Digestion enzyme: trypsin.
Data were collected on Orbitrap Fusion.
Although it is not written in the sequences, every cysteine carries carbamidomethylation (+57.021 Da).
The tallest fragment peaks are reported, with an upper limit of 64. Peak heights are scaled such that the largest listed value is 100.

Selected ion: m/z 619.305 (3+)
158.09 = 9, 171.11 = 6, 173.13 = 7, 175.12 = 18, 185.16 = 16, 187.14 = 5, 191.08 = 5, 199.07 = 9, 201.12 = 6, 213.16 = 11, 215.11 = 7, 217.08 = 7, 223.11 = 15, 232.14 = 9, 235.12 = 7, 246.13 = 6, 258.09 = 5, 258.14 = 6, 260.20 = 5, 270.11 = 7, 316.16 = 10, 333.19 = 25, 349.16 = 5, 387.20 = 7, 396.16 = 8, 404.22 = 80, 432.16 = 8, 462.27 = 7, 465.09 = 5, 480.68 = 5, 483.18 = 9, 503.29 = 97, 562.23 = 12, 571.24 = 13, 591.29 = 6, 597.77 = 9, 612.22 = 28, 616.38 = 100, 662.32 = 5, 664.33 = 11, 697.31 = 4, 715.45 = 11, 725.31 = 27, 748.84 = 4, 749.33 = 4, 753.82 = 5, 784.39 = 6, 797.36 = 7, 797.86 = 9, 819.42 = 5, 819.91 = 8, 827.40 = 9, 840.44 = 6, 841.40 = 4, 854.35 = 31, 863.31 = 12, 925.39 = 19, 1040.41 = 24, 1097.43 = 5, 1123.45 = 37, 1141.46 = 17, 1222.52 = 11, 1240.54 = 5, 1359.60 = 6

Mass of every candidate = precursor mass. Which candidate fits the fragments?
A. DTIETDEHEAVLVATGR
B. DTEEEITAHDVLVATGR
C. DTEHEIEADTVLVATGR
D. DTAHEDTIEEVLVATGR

Answer C: DTEHEIEADTVLVATGR.

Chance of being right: 99%
Fragment ions: 175.12 [y1 +R]; 232.14 [y2 +G]; 333.19 [y3 +T]; 404.22 [y4 +A]; 503.29 [y5 +V]; 616.38 [y6 +L]; 715.45 [y7 +V]; 217.08 [b2 +DT]; 483.18 [b4 +EH]; 612.22 [b5 +E]; 725.31 [b6 +I]; 854.35 [b7 +E]; 925.39 [b8 +A]; 1040.41 [b9 +D]; 1141.46 [b10 +T]; 571.24 [b10(2+)]; 1240.54 [b11 +V]; 841.40 [b16(2+)]; 158.09 [y1-NH3]; 215.11 [y2-NH3]; 316.16 [y3-NH3]; 387.20 [y4-NH3]; 199.07 [b2-H2O]; 1123.45 [b10-H2O]; 562.23 [b10-H2O(2+)]; 1222.52 [b11-H2O]; 697.31 [a6]; 171.11 [internal VA]; 173.13 [internal TV-CO]; 185.16 [internal VL-CO]; 201.12 [internal TV]; 213.16 [internal VL]